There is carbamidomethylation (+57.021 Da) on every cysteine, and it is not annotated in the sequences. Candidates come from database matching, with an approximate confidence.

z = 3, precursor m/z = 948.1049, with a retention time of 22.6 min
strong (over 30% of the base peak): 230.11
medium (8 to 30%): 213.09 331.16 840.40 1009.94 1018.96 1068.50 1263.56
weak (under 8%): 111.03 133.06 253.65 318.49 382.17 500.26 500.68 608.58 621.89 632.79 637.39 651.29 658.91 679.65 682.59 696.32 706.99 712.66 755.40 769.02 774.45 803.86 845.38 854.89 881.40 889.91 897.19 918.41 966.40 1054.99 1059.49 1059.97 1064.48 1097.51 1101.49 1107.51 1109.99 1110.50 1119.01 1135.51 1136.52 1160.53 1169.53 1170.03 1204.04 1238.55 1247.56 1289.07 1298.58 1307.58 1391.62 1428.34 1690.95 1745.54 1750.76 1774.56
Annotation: 133.06 [y1 +N]; 331.16 [y3 +TP]; 1059.49 [y21++]; 230.11 [b2 +TQ]; 500.26 [b4 +NR]; 840.40 [b7 +PQD]; 1064.48 [b9 +HS]; 1135.51 [b10 +A]; 1263.56 [b11 +Q]; 1391.62 [b12 +Q]; 696.32 [b12++]; 803.86 [b14++ +TN]; 889.91 [b16++ +TA]; 918.41 [b17++ +G]; 1018.96 [b19++ +SN]; 1068.50 [b20++ +V]; 1119.01 [b21++ +T]; 1169.53 [b22++ +T]; 213.09 [b2-NH3]; 845.38 [b15-H2O++]; 881.40 [b16-NH3++]; 1009.94 [b19-H2O++]; 1059.97 [b20-NH3++]; 1109.99 [b21-H2O++]; 1110.50 [b21-NH3++]; 1160.53 [b22-H2O++]; 1204.04 [b23-H2O++]; 1247.56 [b24-H2O++]; 1298.58 [b25-NH3++]; 1136.52 [b10 M+1]; 1170.03 [b22++ M+1]
Sequence: TQNRPQDHSAQQTNTAGSNVTTSSTPN (prob. 99%)
Chemical formula: C111H180N40O48
Cleavages seen: 17 of 26
From protein: Ubiquilin-1 (UBQLN1, Q9UMX0)
Taxon: Homo sapiens
Stretches of unproven order: T1-Q2, N3-R4, P5-Q6, H8-S9, T13-N14, T15-A16, S18-N19, T25-P26

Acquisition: The sample was taken from Homo sapiens. Precursors were fragmented using HCD.